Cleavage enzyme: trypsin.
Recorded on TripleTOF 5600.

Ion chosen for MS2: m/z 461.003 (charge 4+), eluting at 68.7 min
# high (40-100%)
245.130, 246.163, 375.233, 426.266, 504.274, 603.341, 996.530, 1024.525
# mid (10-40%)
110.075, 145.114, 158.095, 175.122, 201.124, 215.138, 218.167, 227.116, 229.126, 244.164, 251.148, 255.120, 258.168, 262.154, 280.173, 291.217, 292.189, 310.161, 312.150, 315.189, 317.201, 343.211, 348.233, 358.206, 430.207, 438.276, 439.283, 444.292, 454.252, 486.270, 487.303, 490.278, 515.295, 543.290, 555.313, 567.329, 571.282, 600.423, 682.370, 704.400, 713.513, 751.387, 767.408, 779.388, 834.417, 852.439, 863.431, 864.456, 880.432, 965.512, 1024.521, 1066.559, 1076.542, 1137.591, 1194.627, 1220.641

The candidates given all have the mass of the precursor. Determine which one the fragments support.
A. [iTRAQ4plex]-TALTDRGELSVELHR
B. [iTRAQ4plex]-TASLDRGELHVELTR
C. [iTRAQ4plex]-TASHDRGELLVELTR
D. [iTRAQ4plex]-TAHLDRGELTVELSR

Candidate D. Matched b and y ions per candidate: 0 for A, 1 for B, 1 for C and 10 for D.

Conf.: very strong, 99%
Ion assignments: 158.095 (y1-NH3), 262.154 (y2), 358.206 (y3-NH3), 375.233 (y3), 426.266 (a3), 454.252 (b3), 486.270 (y4-H2O), 504.274 (y4), 567.329 (b4), 603.341 (y5), 682.370 (b5), 704.400 (y6), 996.530 (a8), 1024.525 (b8), 1137.591 (b9), 1220.641 (b10-H2O)